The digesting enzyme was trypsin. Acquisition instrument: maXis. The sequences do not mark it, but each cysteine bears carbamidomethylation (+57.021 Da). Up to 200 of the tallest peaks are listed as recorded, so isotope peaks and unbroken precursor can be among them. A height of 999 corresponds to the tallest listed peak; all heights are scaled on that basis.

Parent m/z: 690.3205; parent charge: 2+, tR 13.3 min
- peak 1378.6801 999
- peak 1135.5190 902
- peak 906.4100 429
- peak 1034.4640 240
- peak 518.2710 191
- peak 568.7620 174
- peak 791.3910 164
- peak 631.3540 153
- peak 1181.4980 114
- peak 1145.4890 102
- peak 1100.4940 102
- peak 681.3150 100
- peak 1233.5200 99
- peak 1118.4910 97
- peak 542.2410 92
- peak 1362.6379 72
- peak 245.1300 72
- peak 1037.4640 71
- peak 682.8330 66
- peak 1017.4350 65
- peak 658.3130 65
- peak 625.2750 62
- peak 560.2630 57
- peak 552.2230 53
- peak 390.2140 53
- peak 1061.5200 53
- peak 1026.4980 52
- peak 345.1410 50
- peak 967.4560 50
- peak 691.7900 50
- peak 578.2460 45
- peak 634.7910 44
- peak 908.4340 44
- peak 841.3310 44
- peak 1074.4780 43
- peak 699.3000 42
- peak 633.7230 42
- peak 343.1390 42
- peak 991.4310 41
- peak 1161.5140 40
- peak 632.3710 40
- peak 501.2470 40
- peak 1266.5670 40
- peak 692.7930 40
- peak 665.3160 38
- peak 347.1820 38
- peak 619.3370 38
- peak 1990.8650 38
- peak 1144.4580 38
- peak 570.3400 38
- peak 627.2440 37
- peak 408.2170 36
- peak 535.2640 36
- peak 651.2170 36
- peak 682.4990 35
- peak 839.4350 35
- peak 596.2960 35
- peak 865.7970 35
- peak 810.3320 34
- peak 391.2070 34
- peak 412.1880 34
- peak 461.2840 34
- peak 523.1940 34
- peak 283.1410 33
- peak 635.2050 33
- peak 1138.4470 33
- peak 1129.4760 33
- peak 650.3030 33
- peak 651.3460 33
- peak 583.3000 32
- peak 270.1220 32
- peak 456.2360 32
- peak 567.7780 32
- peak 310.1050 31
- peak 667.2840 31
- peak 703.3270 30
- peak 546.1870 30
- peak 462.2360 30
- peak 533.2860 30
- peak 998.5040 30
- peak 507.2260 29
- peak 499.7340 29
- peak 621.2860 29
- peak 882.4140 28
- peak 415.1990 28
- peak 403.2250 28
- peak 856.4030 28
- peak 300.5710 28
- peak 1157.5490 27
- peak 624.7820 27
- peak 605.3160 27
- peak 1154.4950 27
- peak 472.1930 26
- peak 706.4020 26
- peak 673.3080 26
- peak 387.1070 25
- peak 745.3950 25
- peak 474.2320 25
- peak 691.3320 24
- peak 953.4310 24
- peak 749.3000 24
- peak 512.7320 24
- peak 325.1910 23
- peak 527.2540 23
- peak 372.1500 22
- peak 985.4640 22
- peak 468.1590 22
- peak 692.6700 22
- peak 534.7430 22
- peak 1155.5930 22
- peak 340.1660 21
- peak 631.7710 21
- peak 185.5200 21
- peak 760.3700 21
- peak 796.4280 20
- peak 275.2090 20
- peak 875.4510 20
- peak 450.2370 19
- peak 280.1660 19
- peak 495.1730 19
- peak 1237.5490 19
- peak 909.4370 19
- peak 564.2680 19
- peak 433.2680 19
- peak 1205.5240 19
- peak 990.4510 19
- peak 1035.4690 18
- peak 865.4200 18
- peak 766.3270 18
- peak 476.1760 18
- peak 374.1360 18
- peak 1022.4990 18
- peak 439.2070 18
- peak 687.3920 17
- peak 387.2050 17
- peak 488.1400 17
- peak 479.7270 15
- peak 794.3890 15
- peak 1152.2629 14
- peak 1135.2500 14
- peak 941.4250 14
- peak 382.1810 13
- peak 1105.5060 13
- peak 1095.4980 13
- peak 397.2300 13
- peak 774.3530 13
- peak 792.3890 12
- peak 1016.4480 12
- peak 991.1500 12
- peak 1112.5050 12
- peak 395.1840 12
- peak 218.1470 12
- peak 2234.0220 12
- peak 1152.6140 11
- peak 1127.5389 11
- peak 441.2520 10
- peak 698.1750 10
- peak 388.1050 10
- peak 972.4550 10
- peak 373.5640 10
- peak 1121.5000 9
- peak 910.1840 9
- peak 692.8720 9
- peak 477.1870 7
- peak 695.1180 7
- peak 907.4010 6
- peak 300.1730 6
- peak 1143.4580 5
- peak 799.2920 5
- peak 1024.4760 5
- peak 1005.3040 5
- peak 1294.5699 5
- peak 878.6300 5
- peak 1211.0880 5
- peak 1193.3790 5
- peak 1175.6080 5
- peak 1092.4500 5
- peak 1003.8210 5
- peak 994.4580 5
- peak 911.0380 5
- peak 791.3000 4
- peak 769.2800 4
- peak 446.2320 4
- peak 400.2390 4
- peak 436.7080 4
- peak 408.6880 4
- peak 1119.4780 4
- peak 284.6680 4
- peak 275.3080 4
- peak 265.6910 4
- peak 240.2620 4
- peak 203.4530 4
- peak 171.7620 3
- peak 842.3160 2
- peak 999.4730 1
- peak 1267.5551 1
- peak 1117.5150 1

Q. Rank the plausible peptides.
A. LMTQDCLQQSR 90%

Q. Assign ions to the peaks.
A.
y9 1135.5190
y7 906.4100
y8 1034.4640
y4 518.2710
y6 791.3910
y5 631.3540
b9-H2O 1100.4940
prec-H2O++ 681.3150
b9 1118.4910
b2 245.1300
y8-NH3 1017.4350
y10-NH3++ 625.2750
y3 390.2140
internal TQD 345.1410
y4-NH3 501.2470
y10 1266.5670
b4-H2O 456.2360
y10-H2O++ 624.7820
b4 474.2320
b6 749.3000
b10 1205.5240
b8 990.4510
y8 iso1 1035.4690
y6-NH3 774.3530
y6 iso1 792.3890
y8-H2O 1016.4480
y9-H2O 1117.5150

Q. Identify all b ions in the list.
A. b2, b4, b6, b8, b9 and b10.

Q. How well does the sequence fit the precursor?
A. The calculated m/z comes out at 690.3239, for an error of -5.0 ppm.

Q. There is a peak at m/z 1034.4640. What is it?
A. It is y8 at m/z 1034.4640: the last 8 residues (QDCLQQSR), charge 1+.

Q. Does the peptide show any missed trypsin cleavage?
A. None were missed.